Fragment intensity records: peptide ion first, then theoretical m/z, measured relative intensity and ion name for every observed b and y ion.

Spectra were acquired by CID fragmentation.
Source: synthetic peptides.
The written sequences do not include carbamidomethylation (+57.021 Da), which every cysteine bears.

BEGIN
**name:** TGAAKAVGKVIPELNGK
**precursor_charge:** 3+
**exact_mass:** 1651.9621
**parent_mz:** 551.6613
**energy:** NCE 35
|m/z (Th)|Relative|label|
|---:|---:|---:|
|159.076|12|b(2)|
|204.134|6|y(2)|
|215.126|5|b(5)²⁺|
|216.134|3|y(4)²⁺|
|230.114|36|b(3)|
|300.179|16|b(7)²⁺|
|301.151|39|b(4)|
|318.177|13|y(3)|
|329.182|142|y(6)²⁺|
|385.724|36|y(7)²⁺|
|392.737|48|b(9)²⁺|
|429.246|25|b(5)|
|431.261|55|y(4)|
|442.272|154|b(10)²⁺|
|498.814|345|b(11)²⁺|
|499.306|177|y(9)²⁺|
|500.283|44|b(6)|
|547.340|1|b(12)²⁺|
|560.304|20|y(5)|
|577.351|22|y(11)²⁺|
|599.351|238|b(7)|
|611.861|38|b(13)²⁺|
|612.869|94|y(12)²⁺|
|656.373|52|b(8)|
|657.357|1000|y(6)|
|668.403|24|b(14)²⁺|
|676.917|44|y(13)²⁺|
|712.435|106|y(14)²⁺|
|725.425|34|b(15)²⁺|
|747.954|88|y(15)²⁺|
|753.936|49|b(16)²⁺|
|770.441|182|y(7)|
|776.464|27|y(16)²⁺|
|784.468|106|b(9)|
|869.509|96|y(8)|
|883.536|38|b(10)|
|996.620|32|b(11)|
|997.604|18|y(9)|
|1054.625|6|y(10)|
|1153.694|1|y(11)|
|1224.731|1|y(12)|
END

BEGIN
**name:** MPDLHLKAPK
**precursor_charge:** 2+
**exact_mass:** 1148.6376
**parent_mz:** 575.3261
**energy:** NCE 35
|m/z (Th)|Relative|label|
|---:|---:|---:|
|229.101|78|b(2)|
|244.166|283|y(2)|
|315.203|350|y(3)|
|344.127|193|b(3)|
|347.224|75|y(6)²⁺|
|354.181|18|b(6)²⁺|
|403.766|164|y(7)²⁺|
|418.228|40|b(7)²⁺|
|443.298|134|y(4)|
|457.212|134|b(4)|
|461.279|613|y(8)²⁺|
|502.273|303|b(9)²⁺|
|509.806|1000|y(9)²⁺|
|556.382|386|y(5)|
|594.270|162|b(5)|
|693.441|440|y(6)|
|707.354|299|b(6)|
|806.525|302|y(7)|
|835.449|434|b(7)|
|906.487|437|b(8)|
|921.552|209|y(8)|
|1003.539|246|b(9)|
|1018.604|262|y(9)|
END

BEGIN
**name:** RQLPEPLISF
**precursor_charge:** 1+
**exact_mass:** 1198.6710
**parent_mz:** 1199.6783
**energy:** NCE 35
|m/z (Th)|Relative|label|
|---:|---:|---:|
|366.202|7|y(3)|
|398.251|56|b(3)|
|479.286|9|y(4)|
|495.304|39|b(4)|
|576.339|113|y(5)|
|624.346|1000|b(5)|
|705.382|1|y(6)|
|721.399|19|b(6)|
|802.435|85|y(7)|
|834.483|95|b(7)|
|915.519|78|y(8)|
|947.567|151|b(8)|
|1034.599|292|b(9)|
|1043.577|36|y(9)|
END